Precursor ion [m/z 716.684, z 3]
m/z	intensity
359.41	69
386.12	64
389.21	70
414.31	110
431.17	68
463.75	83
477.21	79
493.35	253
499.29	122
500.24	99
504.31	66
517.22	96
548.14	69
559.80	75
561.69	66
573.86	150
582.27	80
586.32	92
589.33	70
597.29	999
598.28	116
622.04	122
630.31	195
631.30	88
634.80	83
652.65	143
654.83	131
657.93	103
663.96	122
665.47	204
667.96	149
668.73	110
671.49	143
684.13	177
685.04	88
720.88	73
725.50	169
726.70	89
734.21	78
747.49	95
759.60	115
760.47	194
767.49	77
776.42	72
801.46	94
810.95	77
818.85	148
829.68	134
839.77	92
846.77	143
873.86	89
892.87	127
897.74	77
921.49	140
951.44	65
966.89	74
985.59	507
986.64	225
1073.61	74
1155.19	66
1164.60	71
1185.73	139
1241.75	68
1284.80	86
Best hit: KATSEIYQNQPYGAPGGNPR
Probability correct: 99%
Modifications: none
Precursor neutral mass: 2147.030 Da
Stretches of unproven order: K1-E5, Y7-Q8, N9-Q10, P11-Y12, G13-A14, P15-G17, N18-R20
Marked peaks:
mz,ion
597.29,y(6)
985.59,y(10)
493.35,y(10)^2
986.64,y(10) 13C
630.31,b(6)
725.50,y(8)
921.49,b(8)
622.04,b(11)-H2O^2
499.29,b(5)-H2O
598.28,y(6) 13C
517.22,b(5)
631.30,b(6) 13C
582.27,b(10)^2
767.49,b(14)-H2O^2
386.12,y(3)

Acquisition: This one is from Sus scrofa domesticus. Cleavage enzyme: trypsin. How were the spectra acquired? On LTQ Orbitrap Velos, using CID. Low-resolution MS/MS; allow 0.5 m/z on fragment masses.